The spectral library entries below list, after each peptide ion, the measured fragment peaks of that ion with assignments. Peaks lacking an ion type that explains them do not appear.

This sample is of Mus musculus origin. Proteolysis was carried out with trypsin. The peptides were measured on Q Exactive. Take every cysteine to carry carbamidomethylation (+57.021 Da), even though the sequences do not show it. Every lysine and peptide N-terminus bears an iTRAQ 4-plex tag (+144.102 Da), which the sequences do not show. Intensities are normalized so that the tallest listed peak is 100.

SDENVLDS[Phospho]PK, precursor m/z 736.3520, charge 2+
145.109	21	whole tag
204.146	5	a1
232.141	13	b1
291.215	39	y1
347.169	44	b2
388.268	100	y2
448.217	5	a3
457.290	23	y3-H3PO4
476.212	18	b3
562.259	4	a4
572.317	41	y4-H3PO4
573.227	3	b4-NH3
590.254	82	b4
685.403	9	y5-H3PO4
687.365	26	parent-H3PO4^2
689.322	40	b5
784.470	4	y6-H3PO4
802.405	12	b6
898.510	4	y7-H3PO4
1142.579	3	y9-H3PO4
Estimated probability: 0.99